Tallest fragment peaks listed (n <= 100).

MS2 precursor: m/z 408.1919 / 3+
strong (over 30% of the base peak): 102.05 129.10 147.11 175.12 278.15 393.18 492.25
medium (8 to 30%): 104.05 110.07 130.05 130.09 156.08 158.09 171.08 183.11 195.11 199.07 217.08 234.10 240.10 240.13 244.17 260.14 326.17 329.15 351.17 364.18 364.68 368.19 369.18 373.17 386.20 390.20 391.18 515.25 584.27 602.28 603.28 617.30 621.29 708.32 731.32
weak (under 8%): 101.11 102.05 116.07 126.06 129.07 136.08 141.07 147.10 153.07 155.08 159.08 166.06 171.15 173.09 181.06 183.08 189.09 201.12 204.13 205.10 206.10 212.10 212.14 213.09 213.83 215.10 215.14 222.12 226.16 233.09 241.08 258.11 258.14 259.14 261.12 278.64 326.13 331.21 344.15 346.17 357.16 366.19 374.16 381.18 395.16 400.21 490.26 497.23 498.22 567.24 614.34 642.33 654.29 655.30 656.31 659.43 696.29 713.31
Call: KEQESEVDMK, 0.99
Modifications: none
Precursor error: -0.7 ppm
Matched intensity: 51%
Bond coverage: 8 of 9
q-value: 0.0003
Observed mass: 1221.554 Da
Order taken from the database: K1-E2
Explained peaks:
- y1-H2O, 129.10
- y2, 278.15
- y1, 147.11
- imm E, 102.05
- y3, 393.18
- y4, 492.25
- y1-NH3, 130.09
- b3, 386.20
- y2-H2O, 260.14
- b4, 515.25
- y5-H2O, 603.28
- y5, 621.29
- b5-H2O, 584.27
- b3-H2O, 368.19
- imm M, 104.05
- b2-H2O, 240.13
- b6, 731.32
- y6, 708.32
- b5, 602.28
- b3-NH3, 369.18
- b2, 258.14
- b4-H2O, 497.23
- int. EVD-H2O, 326.13
- a1, 101.11
- b4-NH3, 498.22
- b6-H2O, 713.31
- b6-H2O^2, 357.16
- int. EVD, 344.15

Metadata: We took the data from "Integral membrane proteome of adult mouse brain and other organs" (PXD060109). Taxon: Mus musculus. Experimental condition: genotype: wild type; material: heart; extract: integral membrane fraction (carbonate-extracted); time: adult. The protease here was trypsin.